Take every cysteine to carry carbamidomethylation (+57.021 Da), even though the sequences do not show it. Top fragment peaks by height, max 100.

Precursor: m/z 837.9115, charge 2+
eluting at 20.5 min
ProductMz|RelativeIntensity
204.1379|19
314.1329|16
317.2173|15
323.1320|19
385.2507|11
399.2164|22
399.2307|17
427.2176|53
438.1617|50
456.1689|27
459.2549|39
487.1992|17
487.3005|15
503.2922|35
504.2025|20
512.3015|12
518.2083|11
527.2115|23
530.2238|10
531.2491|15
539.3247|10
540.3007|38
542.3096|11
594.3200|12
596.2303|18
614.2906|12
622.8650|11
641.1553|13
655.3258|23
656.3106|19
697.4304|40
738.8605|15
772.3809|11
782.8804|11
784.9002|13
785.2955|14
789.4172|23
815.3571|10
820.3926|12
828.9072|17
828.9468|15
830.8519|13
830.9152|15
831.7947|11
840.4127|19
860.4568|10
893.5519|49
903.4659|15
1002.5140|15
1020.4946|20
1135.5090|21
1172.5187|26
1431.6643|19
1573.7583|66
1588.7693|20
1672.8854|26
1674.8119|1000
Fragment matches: 317.2173 (y3 +IGK), 503.2922 (y4 +W), 789.4172 (y7 +SAQ), 860.4568 (y8 +A), 1020.4946 (y9 +C), 1135.5090 (y10 +D), 738.8605 (y13^2 +DIL), 1573.7583 (y14 +P), 314.1329 (b3 +TPD), 427.2176 (b4 +I), 540.3007 (b5 +L), 655.3258 (b6 +D), 815.3571 (b7 +C), 1172.5187 (b11), 512.3015 (a5), 828.9072 (parent-H2O^2), 1674.8119 (parent)
Candidate: TPDILDCASAQWIGK
Match confidence: 99%
Mass error: +0.1 ppm; Explained intensity: 65%; Source protein: Protein serine/threonine phosphatase (Amuc_0797, B2UQ96); Organism: Akkermansia muciniphila; Observed mass: 1673.808 Da

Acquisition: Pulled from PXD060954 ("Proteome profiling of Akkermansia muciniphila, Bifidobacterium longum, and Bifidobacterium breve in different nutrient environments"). The sample was taken from Akkermansia muciniphila ATCC BAA-835. The proteins underwent trypsin digestion. Data acquired on timsTOF Pro.